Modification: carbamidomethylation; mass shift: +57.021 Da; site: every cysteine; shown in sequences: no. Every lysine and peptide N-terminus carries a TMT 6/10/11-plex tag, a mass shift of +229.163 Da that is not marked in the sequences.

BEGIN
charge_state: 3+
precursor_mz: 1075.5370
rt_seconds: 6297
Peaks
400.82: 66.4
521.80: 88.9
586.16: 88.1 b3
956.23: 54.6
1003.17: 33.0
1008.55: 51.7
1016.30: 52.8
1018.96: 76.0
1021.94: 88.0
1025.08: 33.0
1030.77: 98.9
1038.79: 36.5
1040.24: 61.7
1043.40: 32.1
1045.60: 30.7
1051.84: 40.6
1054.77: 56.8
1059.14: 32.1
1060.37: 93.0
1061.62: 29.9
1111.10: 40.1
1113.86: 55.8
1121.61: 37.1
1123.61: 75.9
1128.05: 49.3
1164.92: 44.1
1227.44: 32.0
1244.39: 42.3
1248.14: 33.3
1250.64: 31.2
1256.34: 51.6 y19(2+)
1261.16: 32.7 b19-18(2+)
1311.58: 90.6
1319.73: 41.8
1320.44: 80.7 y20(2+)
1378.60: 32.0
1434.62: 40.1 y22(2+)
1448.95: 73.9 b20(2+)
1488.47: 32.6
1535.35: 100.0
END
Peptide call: QLDQCEMILQASEYEDLENKPGR [high]
Mass error: -0.1 ppm; Explained intensity: 17%; Bonds covered: 4 of 22; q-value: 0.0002; Taxon: Mus musculus; Neutral mass: 3223.589 Da

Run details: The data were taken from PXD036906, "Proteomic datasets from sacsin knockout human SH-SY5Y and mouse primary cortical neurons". The sample material stems from Mus musculus. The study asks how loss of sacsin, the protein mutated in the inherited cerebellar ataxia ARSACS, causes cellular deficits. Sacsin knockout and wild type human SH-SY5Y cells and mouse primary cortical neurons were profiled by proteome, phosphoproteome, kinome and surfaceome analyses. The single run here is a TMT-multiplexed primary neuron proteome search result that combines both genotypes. Proteins were subjected to digestion with trypsin. These are CID spectra. Low-resolution MS/MS; allow 0.5 m/z on fragment masses.